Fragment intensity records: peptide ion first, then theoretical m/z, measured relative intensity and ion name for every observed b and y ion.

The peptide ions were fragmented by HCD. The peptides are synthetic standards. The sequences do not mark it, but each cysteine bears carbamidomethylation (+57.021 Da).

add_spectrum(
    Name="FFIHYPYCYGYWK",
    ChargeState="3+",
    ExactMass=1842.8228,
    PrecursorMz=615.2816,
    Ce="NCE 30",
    peaks={1299.550: (37.01, "y9"), 1136.487: (79.00, "y8"), 1128.497: (7.00, "b8"), 1039.434: (17.00, "y7"), 968.466: (32.01, "b7"), 876.371: (77.98, "y6"), 849.366: (18.01, "b12 2+"), 848.884: (16.00, "y12 2+"), 805.403: (16.00, "b6"), 775.350: (7.00, "y11 2+"), 718.808: (27.00, "y10 2+"), 716.340: (100.00, "y5"), 708.350: (68.99, "b5"), 650.279: (8.00, "y9 2+"), 568.747: (22.00, "y8 2+"), 553.277: (83.98, "y4"), 545.287: (34.01, "b4"), 496.255: (14.00, "y3"), 484.737: (3.00, "b7 2+"), 438.689: (12.00, "y6 2+"), 403.205: (3.00, "b6 2+"), 358.674: (8.00, "y5 2+"), 354.679: (10.00, "b5 2+"), 333.192: (54.98, "y2"), 295.144: (21.00, "b2"), 147.113: (23.00, "y1")}
)

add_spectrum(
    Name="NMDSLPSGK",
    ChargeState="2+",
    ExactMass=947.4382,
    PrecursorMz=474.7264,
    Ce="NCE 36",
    peaks={834.403: (1.00, "y8"), 703.362: (16.00, "y7"), 588.335: (10.00, "y6"), 501.303: (7.00, "y5"), 388.219: (100.00, "y4"), 361.118: (2.00, "b3"), 291.166: (16.00, "y3"), 246.091: (5.00, "b2"), 204.134: (15.00, "y2"), 147.113: (4.00, "y1")}
)

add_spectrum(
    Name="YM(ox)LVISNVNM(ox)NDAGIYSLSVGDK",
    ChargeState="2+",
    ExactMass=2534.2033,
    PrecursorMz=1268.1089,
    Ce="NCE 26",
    peaks={1899.875: (56.98, "y18"), 1812.843: (9.00, "y17"), 1698.800: (22.00, "y16"), 1667.777: (7.00, "b15"), 1599.732: (64.01, "y15"), 1338.654: (22.00, "y13"), 1224.611: (21.00, "y12"), 1109.584: (41.99, "y11"), 1050.529: (7.00, "b9"), 1038.547: (42.99, "y10"), 981.525: (6.00, "y9"), 936.486: (28.00, "b8"), 868.441: (81.98, "y8"), 837.417: (10.00, "b7"), 723.375: (6.00, "b6"), 705.378: (58.01, "y7"), 636.343: (30.00, "b5"), 618.346: (27.00, "y6"), 523.258: (100.00, "b4"), 505.262: (74.02, "y5"), 424.190: (91.99, "b3"), 418.230: (31.01, "y4"), 319.161: (70.02, "y3"), 311.106: (60.99, "b2"), 147.113: (6.00, "y1")}
)

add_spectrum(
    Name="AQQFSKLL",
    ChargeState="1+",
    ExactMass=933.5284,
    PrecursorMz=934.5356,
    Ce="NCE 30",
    peaks={803.441: (100.00, "b7"), 735.440: (9.00, "y6"), 690.357: (18.99, "b6"), 607.381: (18.99, "y5"), 562.262: (32.01, "b5"), 475.230: (36.01, "b4"), 460.313: (25.00, "y4"), 373.281: (28.00, "y3"), 328.162: (83.98, "b3"), 200.103: (37.01, "b2")}
)

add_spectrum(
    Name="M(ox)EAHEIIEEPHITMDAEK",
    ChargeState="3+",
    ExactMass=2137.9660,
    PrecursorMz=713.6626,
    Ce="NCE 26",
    peaks={1098.477: (38.09, "b9"), 1041.503: (14.28, "y9"), 996.938: (23.80, "b17 2+"), 969.435: (19.04, "b8"), 944.451: (9.52, "y8"), 931.951: (9.52, "y16 2+"), 896.898: (47.61, "b15 2+"), 896.433: (28.56, "y15 2+"), 840.392: (9.52, "b7"), 827.903: (14.28, "y14 2+"), 807.392: (28.56, "y7"), 773.864: (4.76, "b13 2+"), 763.382: (9.52, "y13 2+"), 727.308: (14.28, "b6"), 723.340: (9.52, "b12 2+"), 706.840: (14.28, "y12 2+"), 694.308: (28.56, "y6"), 666.798: (33.33, "b11 2+"), 650.298: (4.76, "y11 2+"), 614.224: (9.52, "b5"), 585.777: (9.52, "y10 2+"), 521.255: (100.00, "y9 2+"), 472.729: (19.04, "y8 2+"), 348.122: (14.28, "b3"), 347.193: (23.80, "y3"), 277.085: (14.28, "b2"), 147.113: (19.04, "y1")}
)

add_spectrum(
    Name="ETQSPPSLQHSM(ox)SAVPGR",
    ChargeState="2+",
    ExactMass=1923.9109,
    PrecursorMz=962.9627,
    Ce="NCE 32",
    peaks={1596.732: (6.00, "b15"), 1566.769: (6.00, "y15"), 1479.737: (26.00, "y14"), 1382.685: (17.00, "y13"), 1285.632: (6.00, "y12"), 1198.600: (4.00, "y11"), 1105.527: (4.00, "b10"), 1085.516: (6.00, "y10"), 957.457: (12.00, "y9"), 898.441: (6.00, "y17 2+"), 820.398: (10.00, "y8"), 783.888: (14.00, "y15 2+"), 740.372: (100.00, "y14 2+"), 691.846: (7.00, "y13 2+"), 586.331: (6.00, "y6"), 446.188: (5.00, "b4"), 428.262: (5.00, "y4"), 359.156: (7.00, "b3"), 329.193: (73.00, "y3"), 175.119: (7.00, "y1")}
)